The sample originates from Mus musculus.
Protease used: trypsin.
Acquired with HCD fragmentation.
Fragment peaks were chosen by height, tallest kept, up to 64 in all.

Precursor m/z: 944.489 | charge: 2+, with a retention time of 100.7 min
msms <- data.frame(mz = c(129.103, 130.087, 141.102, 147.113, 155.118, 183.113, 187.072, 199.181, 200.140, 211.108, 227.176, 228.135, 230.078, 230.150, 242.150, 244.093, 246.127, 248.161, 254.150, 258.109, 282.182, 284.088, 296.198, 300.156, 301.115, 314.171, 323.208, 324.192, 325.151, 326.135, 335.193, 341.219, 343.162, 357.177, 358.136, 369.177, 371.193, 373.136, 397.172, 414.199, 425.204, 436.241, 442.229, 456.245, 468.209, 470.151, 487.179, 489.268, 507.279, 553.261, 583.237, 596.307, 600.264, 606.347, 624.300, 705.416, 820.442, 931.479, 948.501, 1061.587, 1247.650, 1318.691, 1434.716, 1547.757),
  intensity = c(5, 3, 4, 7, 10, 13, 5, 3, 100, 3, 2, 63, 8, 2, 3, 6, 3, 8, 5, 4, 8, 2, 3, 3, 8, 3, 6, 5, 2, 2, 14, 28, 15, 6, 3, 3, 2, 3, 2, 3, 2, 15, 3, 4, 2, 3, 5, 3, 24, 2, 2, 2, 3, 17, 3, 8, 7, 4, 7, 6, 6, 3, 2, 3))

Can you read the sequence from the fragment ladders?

Precursor (2+) at m/z 944.489: neutral mass 1886.963 Da.

Stepping through the y ions from the C-terminus, beginning from water plus a proton (19.018):
y1 147.113: +128.095 = K
y2 248.161: +101.048 = T
y3 335.193: +87.032 = S
y4 436.241: +101.048 = T
y5 507.279: +71.038 = A
y6 606.347: +99.068 = V
y7 705.416: +99.069 = V
y8 820.442: +115.026 = D
y9 948.501: +128.059 = Q
y10 1061.587: +113.086 = L/I
y 1247.650: +186.063 = a gap (could be W, or A + D, or E + G, in either order)
y 1318.691: +71.041 = A
y 1547.757: +229.066 = a gap (could be D + N, in either order)
MH+ minus the last y ion: 340.21 = a stretch of undetermined residues

b series, N-terminal residue first, counted from a proton (1.007):
b2 228.135: +227.128 = a gap (could be A + R, or L/I + N, or Q + V, in either order)
b3 341.219: +113.084 = L/I

These singly charged ions give only part of the sequence: (227.128 Da)L(229.066 Da)A(186.063 Da)LQDVVATSTK. Read L as L or I.

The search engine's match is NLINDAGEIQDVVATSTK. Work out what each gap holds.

The gap of 227.128 is NL, calculated 227.127.
The gap of 229.066 is ND, calculated 229.070.
The gap of 186.063 is GE, calculated 186.064.
Calculated mass 1886.959 Da; observed 1886.963 Da.

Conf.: confident, 99%
Peak identities:
200.140 → a2
228.135 → b2
341.219 → b3
507.279 → y5
606.347 → y6
436.241 → y4
343.162 → internal-IND
335.193 → y3
248.161 → y2
230.078 → internal-ND
301.115 → internal-NDA
705.416 → y7
820.442 → y8
948.501 → y9
147.113 → y1
1247.650 → y12
323.208 → b3-18
1061.587 → y10
357.177 → internal-IQD
244.093 → internal-QD
129.103 → y1-18
324.192 → b3-17
187.072 → internal-DA
931.479 → y9-17
258.109 → internal-AGE
456.245 → internal-LIND
489.268 → y5-18
1318.691 → y13
1547.757 → y15
373.136 → internal-DAGE
242.150 → internal-IQ
300.156 → internal-GEI
211.108 → b2-17
414.199 → internal-INDA
442.229 → internal-QDVV
358.136 → internal-NDAG
624.300 → b6-17
314.171 → internal-DVV
130.087 → y1-17
199.181 → internal-LI-28
553.261 → b5-17
1434.716 → b14-18
227.176 → internal-LI
230.150 → y2-18
371.193 → internal-EIQ